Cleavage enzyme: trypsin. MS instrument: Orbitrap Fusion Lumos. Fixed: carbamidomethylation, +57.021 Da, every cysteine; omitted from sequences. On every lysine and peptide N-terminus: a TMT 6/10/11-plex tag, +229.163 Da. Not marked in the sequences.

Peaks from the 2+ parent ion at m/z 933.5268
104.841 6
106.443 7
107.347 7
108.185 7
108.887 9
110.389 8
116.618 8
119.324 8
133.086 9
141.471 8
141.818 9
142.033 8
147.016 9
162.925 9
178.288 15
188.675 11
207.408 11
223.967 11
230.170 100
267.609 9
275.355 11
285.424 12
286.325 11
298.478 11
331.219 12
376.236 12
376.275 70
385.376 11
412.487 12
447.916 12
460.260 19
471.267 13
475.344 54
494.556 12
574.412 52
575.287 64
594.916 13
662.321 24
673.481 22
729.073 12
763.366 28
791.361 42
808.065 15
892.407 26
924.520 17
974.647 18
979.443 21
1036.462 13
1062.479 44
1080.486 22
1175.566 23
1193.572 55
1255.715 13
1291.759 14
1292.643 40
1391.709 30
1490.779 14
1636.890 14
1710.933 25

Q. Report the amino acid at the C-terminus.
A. That is lysine (K).

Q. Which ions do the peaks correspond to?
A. intact tag (230.170) | y1 (376.275) | b3 (575.287) | b9 (1193.572) | y2 (475.344) | y3 (574.412) | b8-H2O (1062.479) | b5 (791.361) | b10 (1292.643) | b11 (1391.709) | a5 (763.366) | b6 (892.407) | b4 (662.321) | b9-H2O (1175.566) | y4 (673.481) | b8 (1080.486) | b7 (979.443) | b2 (460.260) | y7 (974.647) | precursor-H2O++ (924.520) | b12 (1490.779) | y10 (1291.759) | b1 (331.219)

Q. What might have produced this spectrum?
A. TEDSETSTLVVVK [99%]